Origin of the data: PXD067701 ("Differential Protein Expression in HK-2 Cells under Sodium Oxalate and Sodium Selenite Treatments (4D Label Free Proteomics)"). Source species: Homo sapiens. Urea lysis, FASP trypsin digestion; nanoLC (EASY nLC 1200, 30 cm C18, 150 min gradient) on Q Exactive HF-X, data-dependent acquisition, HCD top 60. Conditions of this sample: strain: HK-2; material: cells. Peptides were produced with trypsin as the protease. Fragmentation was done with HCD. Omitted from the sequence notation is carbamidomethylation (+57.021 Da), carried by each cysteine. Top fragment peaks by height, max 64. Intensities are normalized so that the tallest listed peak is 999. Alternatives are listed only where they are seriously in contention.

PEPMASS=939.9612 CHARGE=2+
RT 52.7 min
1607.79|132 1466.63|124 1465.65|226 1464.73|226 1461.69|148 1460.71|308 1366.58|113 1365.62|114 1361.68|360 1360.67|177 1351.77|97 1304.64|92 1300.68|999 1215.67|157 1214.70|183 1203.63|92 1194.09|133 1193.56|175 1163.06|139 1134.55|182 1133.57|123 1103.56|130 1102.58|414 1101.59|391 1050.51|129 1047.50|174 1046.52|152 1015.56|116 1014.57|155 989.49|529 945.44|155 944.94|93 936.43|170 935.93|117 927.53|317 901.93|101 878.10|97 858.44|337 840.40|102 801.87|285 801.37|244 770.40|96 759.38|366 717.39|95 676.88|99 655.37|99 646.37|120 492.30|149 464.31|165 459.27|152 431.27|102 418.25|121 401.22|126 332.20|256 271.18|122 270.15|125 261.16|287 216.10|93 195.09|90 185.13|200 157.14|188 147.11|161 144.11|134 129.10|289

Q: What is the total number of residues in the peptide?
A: A total of 17 residues.

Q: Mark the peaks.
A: 459.27 y4, 759.38 y7 +GQD, 858.44 y8 +V, 989.49 y9 +M, 1102.58 y10 +I, 1203.63 y11 +T, 1300.68 y12 +P, 1460.71 y13 +C, 270.15 b3-H2O

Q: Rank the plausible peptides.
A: LSSMCPTIMVGQDGQVR
Assignment confidence: almost certain, 99%

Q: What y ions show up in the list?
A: y4, y7, y8, y9, y10, y11, y12 and y13.

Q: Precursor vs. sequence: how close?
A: The m/z should be 939.9472 in theory, so the error is +14.9 ppm.

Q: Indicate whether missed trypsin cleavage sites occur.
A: Missed sites: 0.

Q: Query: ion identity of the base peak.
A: m/z 1300.68 is labelled y12, which refers to the last 12 residues (PTIMVGQDGQVR), charge 1+.